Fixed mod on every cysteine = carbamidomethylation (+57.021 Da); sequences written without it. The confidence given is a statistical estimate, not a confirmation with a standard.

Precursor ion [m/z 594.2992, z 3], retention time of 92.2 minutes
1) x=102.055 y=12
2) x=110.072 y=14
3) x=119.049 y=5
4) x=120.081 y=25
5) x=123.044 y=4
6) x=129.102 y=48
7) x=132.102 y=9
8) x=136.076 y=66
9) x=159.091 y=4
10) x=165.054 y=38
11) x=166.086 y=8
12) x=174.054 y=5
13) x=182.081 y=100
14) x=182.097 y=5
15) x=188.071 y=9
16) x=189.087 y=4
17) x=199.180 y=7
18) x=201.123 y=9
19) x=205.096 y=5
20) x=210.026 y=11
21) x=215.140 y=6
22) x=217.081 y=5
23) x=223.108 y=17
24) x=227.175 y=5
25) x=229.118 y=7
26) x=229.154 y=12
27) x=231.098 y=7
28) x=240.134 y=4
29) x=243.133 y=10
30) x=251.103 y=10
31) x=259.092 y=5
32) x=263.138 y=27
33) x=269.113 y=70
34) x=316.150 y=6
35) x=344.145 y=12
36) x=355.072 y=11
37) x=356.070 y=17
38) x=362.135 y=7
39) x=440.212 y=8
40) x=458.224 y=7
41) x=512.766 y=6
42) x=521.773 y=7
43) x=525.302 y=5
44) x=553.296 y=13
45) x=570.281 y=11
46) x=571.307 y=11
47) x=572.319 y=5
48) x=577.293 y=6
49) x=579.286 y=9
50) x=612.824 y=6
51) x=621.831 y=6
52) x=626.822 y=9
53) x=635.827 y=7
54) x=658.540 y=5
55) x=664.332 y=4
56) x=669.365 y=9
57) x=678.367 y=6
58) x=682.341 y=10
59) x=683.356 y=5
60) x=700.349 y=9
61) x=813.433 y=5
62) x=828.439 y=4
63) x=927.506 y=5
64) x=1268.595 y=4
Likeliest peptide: EEKAIEKVDDLLESY (0.99)
Share of listed intensity explained: 56%
Bond coverage: 11 of 14
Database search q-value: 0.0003
Source protein: PDZ domain-containing protein GIPC1 (GIPC1, O14908)
Residues: 261-275
Residues the ladder does not order: K3-A4, L12-E13
Peak identities: 102.055 a(1), 136.076 imm(Y), 182.081 y(1), 189.087 int(ES-28), 199.180 int(LL-28), 201.123 int(DL-28), 215.140 int(IE-28), 217.081 int(ES), 227.175 int(LL), 229.118 int(DL), 231.098 a(2), 243.133 int(IE), 251.103 y(2)-18, 259.092 b(2), 269.113 y(2), 344.145 int(DDL), 440.212 b(4)-18, 458.224 b(4), 512.766 b(9)-18^2+, 521.773 b(9)^2+, 553.296 b(5)-18, 570.281 b(10)-18^2+, 571.307 b(5), 579.286 b(10)^2+, 626.822 b(11)-18^2+, 635.827 b(11)^2+, 682.341 b(6)-18, 700.349 b(6), 828.439 b(7), 927.506 b(8)

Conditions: The material is from Homo sapiens. Sample conditions: material: prefrontal cortex, sarkosyl-insoluble filament extract; clinical group: FTLD-TDP type C; extract: sarkosyl-insoluble, chymotrypsin digest; fraction: 1. The proteins underwent chymotrypsin digestion. Mass spectrometer: Q Exactive Plus. Fragmentation method: HCD.